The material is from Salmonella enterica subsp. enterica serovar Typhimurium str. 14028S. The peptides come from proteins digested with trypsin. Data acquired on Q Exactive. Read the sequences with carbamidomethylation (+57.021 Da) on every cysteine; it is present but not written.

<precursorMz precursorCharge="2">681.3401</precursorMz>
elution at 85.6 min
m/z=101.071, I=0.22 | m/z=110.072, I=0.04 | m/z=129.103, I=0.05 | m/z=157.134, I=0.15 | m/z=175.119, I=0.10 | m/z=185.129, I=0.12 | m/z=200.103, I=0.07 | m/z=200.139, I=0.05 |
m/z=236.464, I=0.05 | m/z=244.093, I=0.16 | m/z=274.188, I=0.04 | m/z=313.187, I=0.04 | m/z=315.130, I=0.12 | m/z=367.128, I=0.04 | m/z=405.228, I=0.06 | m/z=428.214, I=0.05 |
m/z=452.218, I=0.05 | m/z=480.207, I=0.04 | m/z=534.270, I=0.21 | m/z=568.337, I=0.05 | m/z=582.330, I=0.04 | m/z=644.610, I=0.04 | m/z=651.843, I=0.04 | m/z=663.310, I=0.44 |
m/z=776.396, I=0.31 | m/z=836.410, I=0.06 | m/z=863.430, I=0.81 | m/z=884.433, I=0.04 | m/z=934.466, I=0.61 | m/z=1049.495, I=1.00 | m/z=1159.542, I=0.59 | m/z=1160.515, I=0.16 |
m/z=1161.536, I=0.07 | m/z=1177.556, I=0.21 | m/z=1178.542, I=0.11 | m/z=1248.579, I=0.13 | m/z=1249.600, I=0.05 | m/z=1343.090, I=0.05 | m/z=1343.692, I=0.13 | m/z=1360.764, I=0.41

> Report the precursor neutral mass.
1360.666 Da, obtained as 2 × (m/z − 1.00728).

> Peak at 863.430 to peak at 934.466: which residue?
The separation is 71.036, consistent with alanine (A) at residue mass 71.037.

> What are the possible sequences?
1. LAQDASLEEMVR [confident, 99%]

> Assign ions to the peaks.
101.071 immonium Q, 157.134 a2, 175.119 y1, 185.129 b2, 200.103 internal AQ, 244.093 internal QD, 274.188 y2, 313.187 b3, 315.130 internal AQD, 405.228 y3, 428.214 b4, 534.270 y4, 663.310 y5, 776.396 y6, 863.430 y7, 934.466 y8, 1049.495 y9, 1159.542 y10-H2O, 1160.515 y10-NH3, 1177.556 y10, 1248.579 y11